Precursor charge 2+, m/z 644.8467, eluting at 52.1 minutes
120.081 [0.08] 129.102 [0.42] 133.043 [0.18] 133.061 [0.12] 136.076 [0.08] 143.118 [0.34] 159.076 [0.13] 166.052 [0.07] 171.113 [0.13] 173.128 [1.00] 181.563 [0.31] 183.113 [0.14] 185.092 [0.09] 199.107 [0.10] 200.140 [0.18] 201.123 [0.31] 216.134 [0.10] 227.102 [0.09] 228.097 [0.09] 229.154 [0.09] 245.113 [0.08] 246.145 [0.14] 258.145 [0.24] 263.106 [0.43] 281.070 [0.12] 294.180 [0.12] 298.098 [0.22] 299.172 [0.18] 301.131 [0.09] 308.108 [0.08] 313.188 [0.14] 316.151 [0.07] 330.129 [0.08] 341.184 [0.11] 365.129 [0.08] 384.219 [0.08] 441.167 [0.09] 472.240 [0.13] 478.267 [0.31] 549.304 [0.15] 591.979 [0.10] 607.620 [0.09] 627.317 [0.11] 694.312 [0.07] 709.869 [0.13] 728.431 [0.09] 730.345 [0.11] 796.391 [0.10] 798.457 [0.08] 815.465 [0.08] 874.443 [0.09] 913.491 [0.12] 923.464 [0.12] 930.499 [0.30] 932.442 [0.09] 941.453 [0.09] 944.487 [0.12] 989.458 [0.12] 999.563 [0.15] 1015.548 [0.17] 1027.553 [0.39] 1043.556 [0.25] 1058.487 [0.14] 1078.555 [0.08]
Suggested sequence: GTSIDSVRQVIN
Match confidence: confident, 99%
Lower-ranked matches: n/a
Molecular formula: C53H93N17O20; Calculated monoisotopic mass: 1287.6783 Da; Share of listed intensity explained: 18%; Cleavages seen: 7 of 11; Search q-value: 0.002; From protein: Protein PALS1 (PALS1, Q8N3R9); Position in protein: 557-568; Neutral mass: 1287.679 Da; Termini: one end was not made by the enzyme; Order not shown by the fragments: G1-T2, S3-I4, V7-Q9
Fragment ions:
  133.061 y1 +N
  246.145 y2 +I
  728.431 y6
  815.465 y7 +S
  930.499 y8 +D
  159.076 b2 +GT
  944.487 b9
  1043.556 b10 +V
  798.457 y7-17
  913.491 y8-17
  228.097 b3-18
  341.184 b4-18
  1015.548 a10

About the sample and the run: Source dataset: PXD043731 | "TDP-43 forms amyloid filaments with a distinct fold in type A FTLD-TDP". The biological source of the sample is Homo sapiens. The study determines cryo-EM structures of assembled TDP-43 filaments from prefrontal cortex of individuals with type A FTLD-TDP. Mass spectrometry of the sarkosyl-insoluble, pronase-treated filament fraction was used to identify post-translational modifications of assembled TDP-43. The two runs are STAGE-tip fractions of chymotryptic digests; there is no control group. Digest: chymotrypsin. Instrument and fragmentation method: Orbitrap Eclipse, HCD.